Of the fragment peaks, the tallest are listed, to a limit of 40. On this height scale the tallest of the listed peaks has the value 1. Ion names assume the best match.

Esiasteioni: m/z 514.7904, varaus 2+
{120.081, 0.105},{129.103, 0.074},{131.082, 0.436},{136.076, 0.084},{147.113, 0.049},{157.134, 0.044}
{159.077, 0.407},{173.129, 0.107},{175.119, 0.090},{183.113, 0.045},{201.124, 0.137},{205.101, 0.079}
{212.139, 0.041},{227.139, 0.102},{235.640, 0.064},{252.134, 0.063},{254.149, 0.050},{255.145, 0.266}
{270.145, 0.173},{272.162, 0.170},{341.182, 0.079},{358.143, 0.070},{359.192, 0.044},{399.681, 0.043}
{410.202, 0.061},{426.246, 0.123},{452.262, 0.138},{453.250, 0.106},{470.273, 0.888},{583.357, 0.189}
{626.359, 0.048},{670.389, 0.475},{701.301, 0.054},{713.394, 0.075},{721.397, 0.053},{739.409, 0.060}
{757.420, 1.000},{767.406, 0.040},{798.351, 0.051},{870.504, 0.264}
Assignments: 175.119 is y1, 470.273 is y4, 583.357 is y5, 670.389 is y6, 870.504 is y8, 159.077 is b2, 272.162 is b3, 359.192 is b4, 255.145 is y2-NH3, 452.262 is y4-H2O, 453.250 is y4-NH3, 254.149 is b3-H2O, 341.182 is b4-H2O, 131.082 is a2, 173.129 is internal LS-CO, 183.113 is internal LS-H2O, 201.124 is internal LS
Peptide: SALSSLPTPR, 99%
Mods: none
Monoisotopic mass: 1027.5662 Da
Explained intensity: 60%
Backbone bonds with an ion: 6 of 9
Residues whose order the peaks leave open: S1-A2, P7-P9

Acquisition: Organisms in this study: Spodoptera frugiperda and Trichoplusia ni. The sample: strain: Sf21; material: cells; extract: tryptic peptides, high pH reversed-phase prefractionated; method: MaxQuant Andromeda peak list, HCD FTMS. The digest was prepared with trypsin. Fragment m/z values are singly charged equivalents where a charge could be assigned, and as recorded otherwise.